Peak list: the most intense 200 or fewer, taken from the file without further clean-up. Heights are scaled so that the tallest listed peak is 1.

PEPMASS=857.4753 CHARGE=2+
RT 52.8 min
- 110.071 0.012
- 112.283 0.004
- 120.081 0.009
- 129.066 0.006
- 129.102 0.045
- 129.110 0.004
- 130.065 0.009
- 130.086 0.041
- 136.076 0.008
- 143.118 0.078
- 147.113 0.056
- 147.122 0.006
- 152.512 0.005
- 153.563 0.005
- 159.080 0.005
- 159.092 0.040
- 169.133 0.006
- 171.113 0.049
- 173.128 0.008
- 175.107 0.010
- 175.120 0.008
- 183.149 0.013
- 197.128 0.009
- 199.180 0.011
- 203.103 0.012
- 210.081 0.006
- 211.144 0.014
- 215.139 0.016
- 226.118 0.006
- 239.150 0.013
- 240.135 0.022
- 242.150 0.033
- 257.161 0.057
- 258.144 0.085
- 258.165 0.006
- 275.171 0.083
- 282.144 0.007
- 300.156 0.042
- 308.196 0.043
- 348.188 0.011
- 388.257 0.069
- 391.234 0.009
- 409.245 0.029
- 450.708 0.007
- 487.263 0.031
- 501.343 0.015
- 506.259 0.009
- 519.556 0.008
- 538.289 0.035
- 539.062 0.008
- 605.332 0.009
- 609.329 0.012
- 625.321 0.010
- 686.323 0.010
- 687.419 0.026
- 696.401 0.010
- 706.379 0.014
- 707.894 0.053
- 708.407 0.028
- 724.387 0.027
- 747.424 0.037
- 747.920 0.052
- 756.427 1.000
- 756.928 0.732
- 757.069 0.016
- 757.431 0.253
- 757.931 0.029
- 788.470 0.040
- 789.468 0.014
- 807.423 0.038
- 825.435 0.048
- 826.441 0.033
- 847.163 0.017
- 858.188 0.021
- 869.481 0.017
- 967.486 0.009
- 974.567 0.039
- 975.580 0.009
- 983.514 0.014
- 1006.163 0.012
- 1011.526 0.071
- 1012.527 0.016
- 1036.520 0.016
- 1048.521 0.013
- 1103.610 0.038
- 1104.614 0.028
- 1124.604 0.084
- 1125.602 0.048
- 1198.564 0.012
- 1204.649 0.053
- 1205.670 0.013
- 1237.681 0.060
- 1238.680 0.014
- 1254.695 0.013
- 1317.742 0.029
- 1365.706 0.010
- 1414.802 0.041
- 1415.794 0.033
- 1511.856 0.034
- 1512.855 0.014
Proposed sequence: TTPPLTESVTWIIQK (firm)
Modifications: none
Formula: C79H128N18O24
Calculated mass: 1712.9349 Da
Precursor error: +0.7 ppm
Intensity explained: 76%
Organism: Homo sapiens
Neutral mass: 1712.936 Da
Matched peaks: 129.10 y1-H2O; 130.09 y1-NH3; 147.11 y1; 159.09 Imm-W; 175.11 a2; 183.15 internal PL-CO; 197.13 internal LT-H2O; 203.10 b2; 211.14 internal PL; 215.14 internal LT; 242.15 internal IQ; 257.16 y2-H2O; 258.14 y2-NH3; 258.17 y2-H2O isotope; 275.17 y2; 282.14 b3-H2O; 300.16 b3; 308.20 internal PPL; 388.26 y3; 409.25 internal TPPL; 501.34 y4; 538.29 internal PPLTE; 625.32 internal PPLTES; 687.42 y5; 707.89 y12++; 747.42 y13-H2O++; 747.92 y13-NH3++; 756.43 y13++; 756.93 y13++ isotope; 757.43 y13++ 2nd isotope; 757.93 y13++ 3rd isotope; 788.47 y6; 789.47 y6 isotope; 974.57 y8; 1103.61 y9; 1104.61 y9 isotope; 1204.65 y10; 1317.74 y11; 1414.80 y12; 1415.79 y12 isotope; 1511.86 y13; 1512.86 y13 isotope

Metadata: In terms of species, the sample is from Homo sapiens. The experiment used HCD for fragmentation.